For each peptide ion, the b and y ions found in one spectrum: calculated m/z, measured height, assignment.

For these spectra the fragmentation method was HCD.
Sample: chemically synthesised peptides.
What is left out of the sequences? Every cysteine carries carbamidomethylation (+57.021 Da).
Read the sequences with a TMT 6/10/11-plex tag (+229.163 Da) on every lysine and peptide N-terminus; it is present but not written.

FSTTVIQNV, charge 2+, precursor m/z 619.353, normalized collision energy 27
118.086;30 (y1)
232.129;300 (y2)
360.188;140 (y3)
464.271;10 (b2)
473.272;40 (y4)
565.318;20 (b3)
666.366;210 (b4)
765.434;999 (b5)
878.518;669 (b6)
1006.577;350 (b7)
1120.620;10 (b8)

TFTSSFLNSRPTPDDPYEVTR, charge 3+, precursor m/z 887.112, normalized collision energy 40
175.119;250 (y1)
276.167;50 (y2)
331.218;130 (b1)
375.235;120 (y3)
478.286;80 (b2)
504.278;20 (y4)
579.334;60 (b3)
666.366;70 (b4)
667.341;20 (y5)
685.867;30 (b10++)
753.398;160 (b5)
764.394;999 (y6)
784.917;10 (b12++)
879.421;70 (y7)
880.434;20 (y15++)
890.957;50 (b14++)
900.466;100 (b6)
948.470;230 (b15++)
994.448;10 (y8)
997.484;10 (y17++)
1013.551;40 (b7)
1091.500;40 (y9)
1127.593;20 (b8)
1214.625;20 (b9)
1289.601;50 (y11)

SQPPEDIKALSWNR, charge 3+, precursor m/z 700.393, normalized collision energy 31
317.202;120 (b1)
445.261;360 (b2)
552.330;40 (y7++)
562.273;40 (y4)
608.872;999 (y8++)
666.385;160 (y9++)
675.357;40 (y5)
677.393;160 (b8++)
712.911;120 (b9++)
768.409;80 (b5)
769.453;200 (b10++)
779.433;80 (y11++)
812.969;120 (b11++)
827.959;599 (y12++)
883.436;519 (b6)
891.989;40 (y13++)
906.009;40 (b12++)
963.030;240 (b13++)

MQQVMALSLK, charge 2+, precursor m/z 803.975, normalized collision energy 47
361.211;889 (b1)
376.276;689 (y1)
489.269;809 (b2)
489.360;240 (y2)
576.392;250 (y3)
617.328;999 (b3)
716.396;529 (b4)
760.513;80 (y5)
847.437;330 (b5)
891.553;50 (y6)
918.474;190 (b6)
990.622;30 (y7)
1031.558;40 (b7)
1118.590;20 (b8)

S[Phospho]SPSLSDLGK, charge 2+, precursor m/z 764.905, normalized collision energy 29
376.276;430 (y1)
397.169;629 (b1)
433.297;420 (y2)
484.201;180 (b2)
523.308;50 (y8++)
546.381;999 (y3)
581.253;40 (b3)
661.408;190 (y4)
668.285;20 (b4)
748.440;360 (y5)
781.369;60 (b5)
861.524;100 (y6)
948.556;100 (y7)
983.428;210 (b7)
1045.609;559 (y8)
1096.512;40 (b8)
1132.641;360 (y9)

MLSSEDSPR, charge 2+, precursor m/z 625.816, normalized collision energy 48
175.119;829 (y1)
272.172;370 (y2)
359.204;999 (y3)
361.211;729 (b1)
474.231;110 (y4)
474.295;310 (b2)
561.327;250 (b3)
603.273;10 (y5)
648.359;180 (b4)
690.305;30 (y6)
777.401;110 (b5)
890.421;60 (y8)
892.428;270 (b6)
979.460;20 (b7)

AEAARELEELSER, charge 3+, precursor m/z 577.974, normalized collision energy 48
175.119;999 (y1)
301.207;230 (b1)
304.162;90 (y2)
364.716;140 (b5++)
391.194;150 (y3)
429.238;130 (b6++)
430.250;539 (b2)
485.780;70 (b7++)
501.287;480 (b3)
504.278;250 (y4)
550.301;230 (b8++)
572.324;210 (b4)
614.822;190 (b9++)
616.318;30 (y10++)
633.320;170 (y5)
651.836;30 (y11++)
671.364;30 (b10++)
714.880;10 (b11++)
716.357;10 (y12++)
762.363;130 (y6)
779.402;10 (b12++)
875.447;90 (y7)
1004.490;70 (y8)
1228.637;10 (b9)

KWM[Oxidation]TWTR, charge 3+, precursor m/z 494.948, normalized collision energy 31
175.119;999 (y1)
276.167;73 (y2)
294.218;402 (b1++)
387.257;183 (b2++)
460.775;146 (b3++)
462.246;231 (y3)
511.299;244 (b4++)
563.294;158 (y4)
587.428;49 (b1)
604.339;329 (b5++)
654.862;426 (b6++)
710.329;49 (y5)
896.408;85 (y6)

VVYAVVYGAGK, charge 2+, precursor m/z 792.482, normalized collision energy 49
329.239;999 (b1)
376.276;100 (y1)
428.307;579 (b2)
433.297;120 (y2)
504.334;50 (y3)
561.356;100 (y4)
591.370;370 (b3)
662.407;280 (b4)
724.419;70 (y5)
761.476;80 (b5)
823.488;20 (y6)
860.544;10 (b6)

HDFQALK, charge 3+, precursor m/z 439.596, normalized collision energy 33
184.118;70 (b1++)
241.632;250 (b2++)
245.184;50 (y2++)
315.166;200 (b3++)
367.229;250 (b1)
376.276;999 (y1)
379.195;619 (b4++)
414.714;110 (b5++)
482.256;719 (b2)
489.360;659 (y2)
560.397;599 (y3)
629.324;380 (b3)
688.456;60 (y4)
757.383;70 (b4)
828.420;40 (b5)

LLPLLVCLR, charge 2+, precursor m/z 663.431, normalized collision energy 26
175.119;190 (y1)
288.203;30 (y2)
343.254;559 (b1)
448.234;20 (y3)
456.338;999 (b2)
547.302;30 (y4)
660.386;20 (y5)
666.475;60 (b4)
779.559;150 (b5)
870.523;909 (y7)
878.628;170 (b6)
983.607;360 (y8)
1038.658;90 (b7)
1151.742;80 (b8)